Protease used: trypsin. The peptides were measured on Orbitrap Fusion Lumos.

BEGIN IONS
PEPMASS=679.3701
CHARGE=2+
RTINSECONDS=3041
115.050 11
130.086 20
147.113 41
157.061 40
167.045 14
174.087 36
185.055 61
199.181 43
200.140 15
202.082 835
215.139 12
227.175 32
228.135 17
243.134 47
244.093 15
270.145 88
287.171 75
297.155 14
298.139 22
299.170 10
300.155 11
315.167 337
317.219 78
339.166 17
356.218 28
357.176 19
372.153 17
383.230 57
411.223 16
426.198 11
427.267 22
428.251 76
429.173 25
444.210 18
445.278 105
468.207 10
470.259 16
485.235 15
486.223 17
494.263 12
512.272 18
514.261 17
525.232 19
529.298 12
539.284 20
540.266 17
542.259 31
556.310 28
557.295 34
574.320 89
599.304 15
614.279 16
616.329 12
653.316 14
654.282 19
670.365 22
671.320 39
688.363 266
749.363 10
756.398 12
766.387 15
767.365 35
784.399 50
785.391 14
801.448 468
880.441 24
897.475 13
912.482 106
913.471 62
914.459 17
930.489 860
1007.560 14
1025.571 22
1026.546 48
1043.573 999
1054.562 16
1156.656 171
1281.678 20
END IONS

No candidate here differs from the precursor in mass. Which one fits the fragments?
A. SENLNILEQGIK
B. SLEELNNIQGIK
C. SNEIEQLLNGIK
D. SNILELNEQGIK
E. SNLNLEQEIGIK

The answer is D. Per candidate, the matched b and y ions number 6 for A, 4 for B, 5 for C, 14 for D and 6 for E.

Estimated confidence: 99%
Labelled peaks: y1-NH3 (130.086); y1 (147.113); a2 (174.087); b2-NH3 (185.055); internal IL-CO (199.181); internal NI-CO (200.140); b2 (202.082); internal LE-CO (215.139); internal IL (227.175); internal NI (228.135); internal LE (243.134); internal NE (244.093); a3 (287.171); b3-H2O (297.155); b3-NH3 (298.139); internal QGI (299.170); b3 (315.167); y3 (317.219); internal ELN-H2O (339.166); internal ILE (356.218); internal ELN (357.176); internal NEQ (372.153); b4-NH3 (411.223); y4-H2O (427.267); b4 (428.251); internal NEQG (429.173); y4 (445.278); internal NILE (470.259); internal LNEQ (485.235); internal ELNE (486.223); a5 (529.298); b5-H2O (539.284); b5-NH3 (540.266); y5-H2O (556.310); b5 (557.295); y5 (574.320); y6 (688.363); y7 (801.448); y8-H2O (912.482); b8 (913.471); y8 (930.489); y9-H2O (1025.571); y9-NH3 (1026.546); y9 (1043.573); y10 (1156.656)